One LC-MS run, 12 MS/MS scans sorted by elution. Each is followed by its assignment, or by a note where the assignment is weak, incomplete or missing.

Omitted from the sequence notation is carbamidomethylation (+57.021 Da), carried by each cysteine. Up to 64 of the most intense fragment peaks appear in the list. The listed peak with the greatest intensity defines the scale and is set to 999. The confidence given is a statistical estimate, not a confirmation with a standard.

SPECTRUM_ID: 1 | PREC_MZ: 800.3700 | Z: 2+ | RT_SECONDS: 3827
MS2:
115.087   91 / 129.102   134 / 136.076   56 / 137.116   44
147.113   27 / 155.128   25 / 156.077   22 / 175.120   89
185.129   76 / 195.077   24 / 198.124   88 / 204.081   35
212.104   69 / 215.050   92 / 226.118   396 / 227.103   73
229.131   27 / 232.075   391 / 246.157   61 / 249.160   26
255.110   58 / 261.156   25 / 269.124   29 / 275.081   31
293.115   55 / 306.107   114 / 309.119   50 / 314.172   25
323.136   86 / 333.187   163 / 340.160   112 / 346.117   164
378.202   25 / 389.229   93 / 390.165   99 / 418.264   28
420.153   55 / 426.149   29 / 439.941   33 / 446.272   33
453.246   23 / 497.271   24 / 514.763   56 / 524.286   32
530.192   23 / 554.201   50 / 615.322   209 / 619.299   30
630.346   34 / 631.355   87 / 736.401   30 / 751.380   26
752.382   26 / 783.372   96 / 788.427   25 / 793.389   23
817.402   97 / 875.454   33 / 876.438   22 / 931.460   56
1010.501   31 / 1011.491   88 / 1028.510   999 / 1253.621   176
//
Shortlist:
1. ACNPQPNGENAISAR with an M+1 precursor (confidence 90%)
Share of listed intensity explained: 61%
Organism: Homo sapiens
Fragment assignments: 175.120 y1 | 185.129 internal AI | 198.124 internal PQ-CO | 204.081 a2 | 212.104 internal NP | 226.118 internal PQ | 229.131 y2-NH3 | 232.075 b2 | 246.157 y2 | 269.124 internal PNG | 275.081 internal CN | 333.187 y3 | 340.160 internal NPQ | 346.117 b3 | 426.149 b4-NH3 | 446.272 y4 | 514.763 y10++ | 554.201 b5-NH3 | 631.355 y6 | 931.460 y9 | 1010.501 y10-H2O | 1011.491 y10-NH3 | 1028.510 y10 | 1253.621 y12

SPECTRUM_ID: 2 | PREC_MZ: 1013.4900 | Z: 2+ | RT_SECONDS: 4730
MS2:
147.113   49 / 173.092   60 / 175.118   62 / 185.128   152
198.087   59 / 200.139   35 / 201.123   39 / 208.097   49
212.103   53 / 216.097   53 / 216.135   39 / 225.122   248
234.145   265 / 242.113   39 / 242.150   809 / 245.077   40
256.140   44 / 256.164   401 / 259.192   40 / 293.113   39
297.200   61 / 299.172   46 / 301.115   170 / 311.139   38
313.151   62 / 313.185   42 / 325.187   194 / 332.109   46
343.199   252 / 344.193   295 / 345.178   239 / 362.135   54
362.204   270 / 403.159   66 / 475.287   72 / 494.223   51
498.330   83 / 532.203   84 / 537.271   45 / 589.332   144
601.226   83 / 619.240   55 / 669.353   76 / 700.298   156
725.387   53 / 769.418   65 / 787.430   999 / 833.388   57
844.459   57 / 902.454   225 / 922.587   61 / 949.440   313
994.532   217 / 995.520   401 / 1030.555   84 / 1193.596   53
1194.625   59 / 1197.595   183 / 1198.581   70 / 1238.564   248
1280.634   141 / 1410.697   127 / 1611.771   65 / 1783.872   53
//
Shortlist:
1. LQTASDESYKDPTNIQSK with an M+1 precursor (confidence 90%)
Share of listed intensity explained: 58%
Organism: Homo sapiens
Fragment assignments: 147.113 y1 | 173.092 internal TA | 198.087 internal TN-H2O | 216.097 internal TN | 216.135 y2-H2O | 225.122 b2-NH3 | 234.145 y2 | 242.150 b2 | 245.077 internal DE | 313.151 internal PTN | 325.187 b3-H2O | 332.109 internal SDE | 343.199 b3 | 344.193 y3-H2O | 345.178 y3-NH3 | 362.204 y3 | 475.287 y4 | 494.223 internal SYKD | 589.332 y5 | 769.418 y7-H2O | 787.430 y7 | 833.388 y15-NH3++ | 902.454 y8 | 1030.555 y9 | 1238.564 b11 | 1280.634 y11

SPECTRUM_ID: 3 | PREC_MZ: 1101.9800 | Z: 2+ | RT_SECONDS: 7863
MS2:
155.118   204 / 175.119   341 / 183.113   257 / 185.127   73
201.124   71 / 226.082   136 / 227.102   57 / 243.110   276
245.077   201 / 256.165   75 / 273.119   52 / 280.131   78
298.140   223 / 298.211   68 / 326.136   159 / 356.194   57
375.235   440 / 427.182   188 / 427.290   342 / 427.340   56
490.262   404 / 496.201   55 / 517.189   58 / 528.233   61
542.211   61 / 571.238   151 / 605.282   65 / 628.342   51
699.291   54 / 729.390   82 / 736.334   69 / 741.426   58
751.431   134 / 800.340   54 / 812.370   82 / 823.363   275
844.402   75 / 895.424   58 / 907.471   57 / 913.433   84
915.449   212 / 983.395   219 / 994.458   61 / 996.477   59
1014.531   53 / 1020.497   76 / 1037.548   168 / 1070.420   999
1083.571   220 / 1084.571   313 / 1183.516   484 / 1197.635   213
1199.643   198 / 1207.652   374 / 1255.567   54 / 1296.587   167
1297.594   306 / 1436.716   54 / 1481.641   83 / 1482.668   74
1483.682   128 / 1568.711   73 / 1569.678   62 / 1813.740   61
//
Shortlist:
1. (carb)-M(ox)TVDESGQLISCSMDDTVR (confidence 90%)
Share of listed intensity explained: 37%
Organism: Homo sapiens
Fragment assignments: 175.119 y1 | 273.119 internal SGQ | 375.235 y3 | 490.262 y4 | 571.238 b5-CH4SO | 605.282 y5 | 736.334 y6 | 823.363 y7 | 983.395 y8 | 1070.420 y9 | 1183.516 y10 | 1296.587 y11 | 1568.711 y14

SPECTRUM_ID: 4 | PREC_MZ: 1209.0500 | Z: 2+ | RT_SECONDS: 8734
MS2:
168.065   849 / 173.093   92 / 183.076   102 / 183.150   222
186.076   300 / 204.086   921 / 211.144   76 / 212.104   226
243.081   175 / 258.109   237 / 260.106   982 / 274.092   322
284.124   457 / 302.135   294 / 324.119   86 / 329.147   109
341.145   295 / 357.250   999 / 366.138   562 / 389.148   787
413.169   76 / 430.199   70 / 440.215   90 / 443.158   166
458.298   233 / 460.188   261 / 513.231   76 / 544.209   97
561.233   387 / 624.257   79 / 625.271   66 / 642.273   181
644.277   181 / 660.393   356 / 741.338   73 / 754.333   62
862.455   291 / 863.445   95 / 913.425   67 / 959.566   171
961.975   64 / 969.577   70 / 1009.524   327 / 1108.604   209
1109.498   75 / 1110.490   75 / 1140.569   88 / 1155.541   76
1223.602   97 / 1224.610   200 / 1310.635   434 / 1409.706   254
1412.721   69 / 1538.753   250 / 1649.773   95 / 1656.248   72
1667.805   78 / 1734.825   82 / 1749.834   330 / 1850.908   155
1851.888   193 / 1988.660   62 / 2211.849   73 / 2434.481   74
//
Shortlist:
1. (carb)-MQEAM(ox)TQEVSDVFSDTTTPIK (confidence 80%)
2. (carb)-M(ox)QEAMTQEVSDVFSDTTTPIK (confidence 20%)
The fragments leave the site open.
Organism: Homo sapiens
Fragment assignments (top candidate): 284.124 internal VSD-H2O | 302.135 internal VSD | 329.147 internal QEA | 357.250 y3 | 458.298 y4 | 660.393 y6 | 862.455 y8 | 1009.524 y9 | 1108.604 y10 | 1223.602 y11 | 1310.635 y12 | 1409.706 y13 | 1538.753 y14 | 1649.773 y15-NH3 | 1749.834 y16-H2O | 1850.908 y17-CH4SO

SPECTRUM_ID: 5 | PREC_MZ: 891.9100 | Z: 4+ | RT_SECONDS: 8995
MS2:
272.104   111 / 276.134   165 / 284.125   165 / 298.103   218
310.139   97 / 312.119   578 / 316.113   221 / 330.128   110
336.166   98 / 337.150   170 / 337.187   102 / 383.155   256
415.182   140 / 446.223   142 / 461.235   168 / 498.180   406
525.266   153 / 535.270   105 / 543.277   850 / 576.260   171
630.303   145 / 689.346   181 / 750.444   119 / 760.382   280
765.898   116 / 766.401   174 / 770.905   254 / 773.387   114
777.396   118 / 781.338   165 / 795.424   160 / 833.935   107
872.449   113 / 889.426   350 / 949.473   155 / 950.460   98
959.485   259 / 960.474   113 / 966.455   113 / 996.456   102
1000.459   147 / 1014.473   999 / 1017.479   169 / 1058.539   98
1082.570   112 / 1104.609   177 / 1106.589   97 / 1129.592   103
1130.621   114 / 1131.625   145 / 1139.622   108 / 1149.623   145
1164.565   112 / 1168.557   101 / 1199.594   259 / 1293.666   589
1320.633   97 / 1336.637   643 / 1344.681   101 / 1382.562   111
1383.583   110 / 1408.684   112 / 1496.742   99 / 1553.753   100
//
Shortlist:
1. EAEADLSFDSYHSTQTDLGPSLGKPGETSPPDSK with an M+1 precursor (confidence 75%)
2. EAEADLSFDSYHSTQ(deam)TDLGPSLGKPGETSPPDSK (confidence 15%)
Deamidation and a 13C precursor both add about 1 Da.
Organism: Homo sapiens
Fragment assignments (top candidate): 284.125 internal PGE | 298.103 internal EAD-H2O | 310.139 internal PPD | 312.119 b3-H2O | 316.113 internal EAD | 330.128 b3 | 383.155 b4-H2O | 415.182 internal ETSP | 446.223 y4 | 498.180 b5-H2O | 525.266 y5-H2O | 543.277 y5 | 630.303 y6 | 777.396 y16++ | 833.935 y17++ | 996.456 y10-H2O | 1014.473 y10 | 1168.557 y23++ | 1199.594 y12 | 1496.742 y15 | 1553.753 y16

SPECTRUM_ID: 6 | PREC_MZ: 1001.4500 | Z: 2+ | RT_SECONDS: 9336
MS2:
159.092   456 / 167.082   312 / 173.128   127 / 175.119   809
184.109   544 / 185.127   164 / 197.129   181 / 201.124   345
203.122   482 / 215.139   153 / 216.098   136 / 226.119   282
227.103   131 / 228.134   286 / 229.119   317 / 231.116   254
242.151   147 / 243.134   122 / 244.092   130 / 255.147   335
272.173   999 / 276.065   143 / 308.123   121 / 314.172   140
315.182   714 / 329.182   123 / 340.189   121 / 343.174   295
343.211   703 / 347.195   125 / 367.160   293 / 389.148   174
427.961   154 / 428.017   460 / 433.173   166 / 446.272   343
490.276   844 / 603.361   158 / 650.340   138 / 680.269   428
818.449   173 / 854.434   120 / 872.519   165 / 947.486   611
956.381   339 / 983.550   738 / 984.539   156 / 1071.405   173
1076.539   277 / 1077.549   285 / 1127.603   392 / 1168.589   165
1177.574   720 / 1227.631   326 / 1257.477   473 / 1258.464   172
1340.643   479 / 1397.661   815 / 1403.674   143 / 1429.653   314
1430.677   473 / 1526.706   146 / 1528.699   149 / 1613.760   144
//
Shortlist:
1. LDCSQ(deam)GYTEENTIFAPR (confidence 90%)
2. LDCSQGYTEENTIFAPR with an M+1 precursor (confidence 5%)
Deamidation and a 13C precursor both add about 1 Da.
Share of listed intensity explained: 42%
Organism: Homo sapiens
Fragment assignments (top candidate): 175.119 y1 | 201.124 a2 | 229.119 b2 | 255.147 y2-NH3 | 272.173 y2 | 329.182 internal NTI | 343.211 y3 | 389.148 b3 | 490.276 y4 | 603.361 y5 | 818.449 y7 | 947.486 y8 | 1076.539 y9 | 1077.549 y9 M+1 | 1177.574 y10 | 1340.643 y11 | 1397.661 y12 | 1526.706 y13 | 1613.760 y14

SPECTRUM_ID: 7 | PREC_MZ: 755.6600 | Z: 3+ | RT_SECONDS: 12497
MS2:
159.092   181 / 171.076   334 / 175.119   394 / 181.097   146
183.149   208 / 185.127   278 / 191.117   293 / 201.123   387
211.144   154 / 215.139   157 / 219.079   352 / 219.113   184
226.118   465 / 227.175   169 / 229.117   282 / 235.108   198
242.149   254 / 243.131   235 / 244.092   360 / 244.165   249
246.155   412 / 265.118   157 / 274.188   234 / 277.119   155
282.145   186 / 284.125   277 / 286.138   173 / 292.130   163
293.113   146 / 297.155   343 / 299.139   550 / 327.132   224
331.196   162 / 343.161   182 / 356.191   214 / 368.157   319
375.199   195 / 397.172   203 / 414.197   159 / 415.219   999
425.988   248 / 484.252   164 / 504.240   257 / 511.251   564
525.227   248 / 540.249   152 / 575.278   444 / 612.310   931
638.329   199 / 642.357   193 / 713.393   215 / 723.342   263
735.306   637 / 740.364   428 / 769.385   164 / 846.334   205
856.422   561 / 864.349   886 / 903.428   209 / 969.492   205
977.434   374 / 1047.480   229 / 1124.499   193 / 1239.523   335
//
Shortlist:
1. YYSSEPQ(deam)AVDFLECAEEAR (confidence 75%)
2. YYSSEPQAVDFLECAEEAR with an M+1 precursor (confidence 25%)
Deamidation and a 13C precursor both add about 1 Da.
Organism: Homo sapiens
Fragment assignments (top candidate): 175.119 y1 | 246.155 y2 | 286.138 internal AVD | 299.139 a2 | 327.132 b2 | 368.157 y6++ | 375.199 y3 | 504.240 y4 | 575.278 y5 | 735.306 y6 | 846.334 y7-H2O | 864.349 y7 | 977.434 y8 | 1124.499 y9 | 1239.523 y10

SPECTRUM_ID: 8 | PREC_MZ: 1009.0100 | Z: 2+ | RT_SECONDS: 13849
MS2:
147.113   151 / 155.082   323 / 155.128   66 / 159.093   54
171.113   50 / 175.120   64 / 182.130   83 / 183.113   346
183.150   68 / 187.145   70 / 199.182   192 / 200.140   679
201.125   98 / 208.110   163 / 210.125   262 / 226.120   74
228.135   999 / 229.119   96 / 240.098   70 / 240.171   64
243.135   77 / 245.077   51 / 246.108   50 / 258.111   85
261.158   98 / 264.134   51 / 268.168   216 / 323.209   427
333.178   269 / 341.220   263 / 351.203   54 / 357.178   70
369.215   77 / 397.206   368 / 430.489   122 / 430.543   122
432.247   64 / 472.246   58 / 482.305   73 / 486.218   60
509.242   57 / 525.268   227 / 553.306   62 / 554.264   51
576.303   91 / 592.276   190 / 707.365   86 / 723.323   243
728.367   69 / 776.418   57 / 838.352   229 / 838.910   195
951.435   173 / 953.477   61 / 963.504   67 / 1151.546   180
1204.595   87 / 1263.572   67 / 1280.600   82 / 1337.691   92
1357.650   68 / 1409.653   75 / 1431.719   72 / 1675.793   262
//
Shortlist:
1. QVIPGLEQ(deam)SLLDMCVGEK (confidence 70%)
2. QVIPGLEQSLLDMCVGEK with an M+1 precursor (confidence 25%)
Deamidation and a 13C precursor both add about 1 Da.
Organism: Homo sapiens
Fragment assignments (top candidate): 147.113 y1 | 155.082 internal PG | 171.113 internal GL | 183.113 internal SL-H2O | 200.140 a2 | 201.125 internal SL | 210.125 b2-H2O | 228.135 b2 | 229.119 internal LD | 243.135 internal LE | 268.168 internal IPG | 323.209 b3-H2O | 333.178 y3 | 341.220 b3 | 397.206 internal PGLE | 432.247 y4 | 592.276 y5 | 723.323 y6 | 838.352 y7 | 838.910 y15++ | 951.435 y8 | 953.477 b9 | 1151.546 y10 | 1263.572 y11-NH3 | 1280.600 y11 | 1409.653 y12

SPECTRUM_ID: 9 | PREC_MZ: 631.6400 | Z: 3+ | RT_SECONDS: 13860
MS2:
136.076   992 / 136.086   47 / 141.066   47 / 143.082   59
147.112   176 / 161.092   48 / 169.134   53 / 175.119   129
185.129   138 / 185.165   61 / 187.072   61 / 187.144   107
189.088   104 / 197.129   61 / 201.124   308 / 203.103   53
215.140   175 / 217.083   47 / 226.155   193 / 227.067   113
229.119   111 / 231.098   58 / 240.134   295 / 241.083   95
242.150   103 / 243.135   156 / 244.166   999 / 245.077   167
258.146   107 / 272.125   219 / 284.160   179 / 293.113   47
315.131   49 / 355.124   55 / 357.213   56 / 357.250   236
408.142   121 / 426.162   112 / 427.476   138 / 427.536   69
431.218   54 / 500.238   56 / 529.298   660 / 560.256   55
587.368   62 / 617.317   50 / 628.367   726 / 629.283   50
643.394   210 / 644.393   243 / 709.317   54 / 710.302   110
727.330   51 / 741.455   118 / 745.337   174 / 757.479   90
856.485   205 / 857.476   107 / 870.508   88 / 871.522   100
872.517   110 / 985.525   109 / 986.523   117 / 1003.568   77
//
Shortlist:
1. STLEENAYEDIVGDLPK (confidence 99%)
Share of listed intensity explained: 69%
Organism: Homo sapiens
Fragment assignments: 136.076 Imm-Y | 147.112 y1 | 161.092 a2 | 187.144 internal TL-CO | 189.088 b2 | 197.129 internal TL-H2O | 201.124 internal DI-CO | 215.140 internal TL | 217.083 internal ED-CO | 226.155 y2-H2O | 227.067 internal ED-H2O | 229.119 internal DI | 243.135 internal LE | 244.166 y2 | 245.077 internal ED | 272.125 internal VGD | 284.160 b3-H2O | 293.113 internal YE | 315.131 internal ENA | 357.250 y3 | 408.142 internal YED | 431.218 b4 | 529.298 y5 | 560.256 b5 | 628.367 y6 | 727.330 b7-H2O | 741.455 y7 | 745.337 b7 | 856.485 y8 | 985.525 y9 | 986.523 y9 M+1

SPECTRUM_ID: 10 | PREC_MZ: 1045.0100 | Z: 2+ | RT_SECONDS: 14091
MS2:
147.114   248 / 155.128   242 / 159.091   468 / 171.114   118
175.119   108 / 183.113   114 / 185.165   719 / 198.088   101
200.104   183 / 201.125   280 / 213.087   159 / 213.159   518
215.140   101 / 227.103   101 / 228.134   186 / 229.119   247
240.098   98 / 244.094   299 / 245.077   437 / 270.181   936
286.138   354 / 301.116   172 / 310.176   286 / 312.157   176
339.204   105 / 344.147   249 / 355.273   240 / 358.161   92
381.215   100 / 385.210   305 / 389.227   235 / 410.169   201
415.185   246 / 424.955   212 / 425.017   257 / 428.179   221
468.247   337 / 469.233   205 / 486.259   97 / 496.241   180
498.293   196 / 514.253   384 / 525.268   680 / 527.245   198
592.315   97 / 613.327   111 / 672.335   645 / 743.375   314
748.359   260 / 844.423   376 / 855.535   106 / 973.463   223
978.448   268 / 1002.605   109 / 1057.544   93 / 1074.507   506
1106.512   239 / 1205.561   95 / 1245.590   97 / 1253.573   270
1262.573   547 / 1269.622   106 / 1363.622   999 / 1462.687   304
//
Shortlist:
1. IVGLDQ(deam)VTGMTETAFGSAYK (confidence 80%)
2. IVGLDQVTGMTETAFGSAYK with an M+1 precursor (confidence 20%)
Deamidation and a 13C precursor both add about 1 Da.
Organism: Homo sapiens
Fragment assignments (top candidate): 147.114 y1 | 171.114 internal GL | 183.113 internal VT-H2O | 185.165 a2 | 201.125 internal VT | 213.159 b2 | 229.119 internal LD | 245.077 internal DQ(deam) | 270.181 b3 | 286.138 internal GLD | 310.176 y2 | 344.147 internal DQ(deam)V | 358.161 internal LDQ(deam) | 381.215 y3 | 385.210 internal VGLD | 415.185 internal GLDQ(deam) | 468.247 y4 | 498.293 b5 | 525.268 y5 | 672.335 y6 | 743.375 y7 | 844.423 y8 | 973.463 y9 | 1074.507 y10 | 1205.561 y11 | 1245.590 b12 | 1262.573 y12 | 1363.622 y13 | 1462.687 y14

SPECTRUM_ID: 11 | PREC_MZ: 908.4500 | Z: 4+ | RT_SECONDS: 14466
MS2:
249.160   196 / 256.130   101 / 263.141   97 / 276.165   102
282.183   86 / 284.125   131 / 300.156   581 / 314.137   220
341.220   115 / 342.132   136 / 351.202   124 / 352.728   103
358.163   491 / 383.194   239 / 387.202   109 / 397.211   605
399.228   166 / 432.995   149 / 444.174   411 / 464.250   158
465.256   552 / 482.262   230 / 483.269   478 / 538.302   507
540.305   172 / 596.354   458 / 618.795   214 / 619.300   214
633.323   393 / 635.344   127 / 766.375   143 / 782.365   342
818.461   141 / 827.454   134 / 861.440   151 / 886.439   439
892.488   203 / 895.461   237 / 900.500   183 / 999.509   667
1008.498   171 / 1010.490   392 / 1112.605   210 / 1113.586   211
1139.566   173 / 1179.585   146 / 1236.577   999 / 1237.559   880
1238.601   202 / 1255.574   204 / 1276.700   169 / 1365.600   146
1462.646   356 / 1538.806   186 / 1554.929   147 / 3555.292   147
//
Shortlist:
1. AQDEIPALSVSRPQTGLSFLGPEPEDLEDLYSR with an M+1 precursor (confidence 70%)
2. AQDEIPALSVSRPQ(deam)TGLSFLGPEPEDLEDLYSR (confidence 20%)
Organism: Homo sapiens
Fragment assignments (top candidate): 282.183 internal IPA | 284.125 internal GPE | 342.132 internal PED | 358.163 internal DEI | 397.211 internal LGPE | 444.174 b4 | 483.269 internal RPQT | 538.302 y4 | 618.795 y10++ | 619.300 y10++ M+1 | 782.365 y6 | 895.461 y7 | 999.509 b19++ | 1010.490 y8 | 1236.577 y10 | 1365.600 y11 | 1462.646 y12

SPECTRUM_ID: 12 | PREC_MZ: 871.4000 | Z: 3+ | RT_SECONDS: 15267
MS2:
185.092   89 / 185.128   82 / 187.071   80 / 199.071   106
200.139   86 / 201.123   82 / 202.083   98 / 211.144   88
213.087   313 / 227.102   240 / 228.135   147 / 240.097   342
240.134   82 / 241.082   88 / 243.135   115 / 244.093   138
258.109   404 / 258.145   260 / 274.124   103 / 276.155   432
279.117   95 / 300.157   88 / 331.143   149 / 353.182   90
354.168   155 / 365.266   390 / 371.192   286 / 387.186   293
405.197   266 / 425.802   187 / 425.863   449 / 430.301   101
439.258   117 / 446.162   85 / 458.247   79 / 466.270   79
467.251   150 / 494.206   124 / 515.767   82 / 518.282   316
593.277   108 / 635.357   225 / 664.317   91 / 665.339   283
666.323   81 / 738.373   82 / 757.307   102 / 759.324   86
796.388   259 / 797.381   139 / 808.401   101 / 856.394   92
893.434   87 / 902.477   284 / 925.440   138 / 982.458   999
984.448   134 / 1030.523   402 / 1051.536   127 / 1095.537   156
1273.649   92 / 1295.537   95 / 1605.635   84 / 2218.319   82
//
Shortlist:
1. QELIECVANSDEQLGEMFLEEK with an M+1 precursor (confidence 40%)
2. QELIECVAN(deam)SDEQLGEMFLEEK (confidence 35%)
3. QELIECVANSDEQ(deam)LGEMFLEEK (confidence 15%)
Organism: Homo sapiens
Fragment assignments (top candidate): 187.071 internal GE | 202.083 internal NS | 240.097 b2-H2O | 241.082 b2-NH3 | 243.135 internal EL | 258.109 b2 | 258.145 y2-H2O | 276.155 y2 | 279.117 internal MF | 300.157 internal LGE | 331.143 internal CVA | 353.182 b3-H2O | 354.168 b3-NH3 | 371.192 b3 | 387.186 y3-H2O | 405.197 y3 | 466.270 b4-H2O | 467.251 b4-NH3 | 518.282 y4 | 796.388 y6 | 925.440 y7 | 982.458 y8 | 1095.537 y9

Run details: The sample was prepared from Homo sapiens. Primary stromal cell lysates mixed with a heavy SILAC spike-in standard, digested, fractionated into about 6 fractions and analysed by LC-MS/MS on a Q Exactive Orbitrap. Recorded for this sample: material: eutopic endometrial stromal cells; method: SILAC spike-in standard, Q Exactive LC-MS/MS. The digestion used trypsin. The spectra were recorded with HCD fragmentation.